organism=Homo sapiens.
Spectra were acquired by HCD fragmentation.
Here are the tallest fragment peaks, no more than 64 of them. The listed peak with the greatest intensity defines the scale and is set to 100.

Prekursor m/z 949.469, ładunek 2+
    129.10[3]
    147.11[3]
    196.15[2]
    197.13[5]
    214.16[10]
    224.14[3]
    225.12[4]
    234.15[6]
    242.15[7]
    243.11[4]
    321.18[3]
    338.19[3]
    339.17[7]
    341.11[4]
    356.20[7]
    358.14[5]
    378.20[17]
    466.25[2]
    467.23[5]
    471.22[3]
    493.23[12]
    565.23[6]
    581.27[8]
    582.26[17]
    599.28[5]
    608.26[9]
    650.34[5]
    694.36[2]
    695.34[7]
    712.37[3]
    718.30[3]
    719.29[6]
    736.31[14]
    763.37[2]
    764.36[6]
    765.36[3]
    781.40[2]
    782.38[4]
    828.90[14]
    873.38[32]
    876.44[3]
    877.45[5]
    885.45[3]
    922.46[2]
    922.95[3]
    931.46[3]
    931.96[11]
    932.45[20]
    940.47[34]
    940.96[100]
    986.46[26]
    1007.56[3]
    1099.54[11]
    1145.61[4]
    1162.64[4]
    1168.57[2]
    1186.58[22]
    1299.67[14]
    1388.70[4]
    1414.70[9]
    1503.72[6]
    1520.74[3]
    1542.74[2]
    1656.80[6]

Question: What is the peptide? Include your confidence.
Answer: QLNQDLSILHQDDGSSK
Conf.: 0.99

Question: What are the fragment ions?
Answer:
- 129.10: y1-18
- 147.11: y1
- 214.16: a2
- 224.14: b2-18
- 225.12: b2-17
- 234.15: y2
- 242.15: b2
- 243.11: int(NQ)
- 321.18: y3
- 338.19: b3-18
- 339.17: b3-17
- 356.20: b3
- 358.14: int(NQD)
- 378.20: y4
- 466.25: b4-18
- 467.23: b4-17
- 471.22: int(LNQD)
- 493.23: y5
- 581.27: b5-18
- 582.26: b5-17
- 599.28: b5
- 608.26: y6
- 650.34: y12(2+)
- 694.36: b6-18
- 695.34: b6-17
- 712.37: b6
- 718.30: y7-18
- 719.29: y7-17
- 736.31: y7
- 763.37: y14-17(2+)
- 781.40: b7-18
- 782.38: b7-17
- 828.90: y15(2+)
- 873.38: y8
- 876.44: y16-18(2+)
- 885.45: y16(2+)
- 940.47: precursor-18(2+)
- 940.96: precursor-17(2+)
- 986.46: y9
- 1007.56: b9-18
- 1099.54: y10
- 1145.61: b10-17
- 1162.64: b10
- 1168.57: y11-18
- 1186.58: y11
- 1299.67: y12
- 1388.70: b12-17
- 1414.70: y13
- 1503.72: b13-17
- 1520.74: b13
- 1542.74: y14
- 1656.80: y15

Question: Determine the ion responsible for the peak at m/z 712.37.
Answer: The peak at m/z 712.37 is the ion b6, which here means the first 6 residues (QLNQDL), charge 1+.

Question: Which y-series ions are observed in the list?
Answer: y1, y2, y3, y4, y5, y6, y7, y8, y9, y10, y11, y12, y13, y14, y15 and y16.

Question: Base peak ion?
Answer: The ion precursor-17(2+) gives the peak at m/z 940.96; it corresponds to the whole peptide after loss of ammonia.